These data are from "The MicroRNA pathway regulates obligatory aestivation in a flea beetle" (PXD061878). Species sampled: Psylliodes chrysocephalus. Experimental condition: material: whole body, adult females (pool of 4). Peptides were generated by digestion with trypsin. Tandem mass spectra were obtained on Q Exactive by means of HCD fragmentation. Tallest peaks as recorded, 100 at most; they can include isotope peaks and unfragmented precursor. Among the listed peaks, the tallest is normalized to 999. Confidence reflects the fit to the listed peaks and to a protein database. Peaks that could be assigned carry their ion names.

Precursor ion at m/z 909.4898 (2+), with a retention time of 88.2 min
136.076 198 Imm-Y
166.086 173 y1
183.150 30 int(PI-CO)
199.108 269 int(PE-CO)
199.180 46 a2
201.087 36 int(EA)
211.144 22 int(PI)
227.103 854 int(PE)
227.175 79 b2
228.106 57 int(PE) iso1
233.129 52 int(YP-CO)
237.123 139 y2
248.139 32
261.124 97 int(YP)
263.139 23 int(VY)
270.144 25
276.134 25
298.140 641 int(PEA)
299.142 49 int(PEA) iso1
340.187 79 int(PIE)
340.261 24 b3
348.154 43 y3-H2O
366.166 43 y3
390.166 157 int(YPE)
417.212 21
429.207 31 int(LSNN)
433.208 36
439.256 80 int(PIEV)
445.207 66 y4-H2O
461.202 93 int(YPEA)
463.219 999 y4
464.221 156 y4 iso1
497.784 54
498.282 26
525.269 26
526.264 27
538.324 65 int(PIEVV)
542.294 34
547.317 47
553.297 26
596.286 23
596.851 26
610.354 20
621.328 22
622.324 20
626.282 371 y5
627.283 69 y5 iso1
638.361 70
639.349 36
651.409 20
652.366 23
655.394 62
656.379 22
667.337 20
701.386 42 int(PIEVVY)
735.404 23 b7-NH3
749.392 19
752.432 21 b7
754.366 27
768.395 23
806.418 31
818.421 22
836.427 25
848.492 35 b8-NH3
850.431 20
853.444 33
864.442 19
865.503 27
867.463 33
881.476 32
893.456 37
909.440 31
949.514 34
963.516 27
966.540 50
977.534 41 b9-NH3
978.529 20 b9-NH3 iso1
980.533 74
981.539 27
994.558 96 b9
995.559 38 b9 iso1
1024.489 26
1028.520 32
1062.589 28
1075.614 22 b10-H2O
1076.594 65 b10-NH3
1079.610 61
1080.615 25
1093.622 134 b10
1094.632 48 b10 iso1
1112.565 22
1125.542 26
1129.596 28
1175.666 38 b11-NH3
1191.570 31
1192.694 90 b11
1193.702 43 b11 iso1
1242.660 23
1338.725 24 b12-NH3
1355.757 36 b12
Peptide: LLLSNNPIEVVYPEAF
Confidence: almost certain
Modifications: none
Theoretical neutral mass: 1816.9611 Da
Mass error: +2.2 ppm
Intensity explained: 78%
Cleavages seen: 10 of 15
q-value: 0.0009
Protein: Insulin-like growth factor-binding protein complex acid labile subunit (PSYICH_LOCUS2469, A0A9P0CKG2)
Residues: 113-128
Taxon: Psylliodes chrysocephalus
Neutral mass: 1816.965 Da
Stretches of unproven order: S4-P7, I8-E9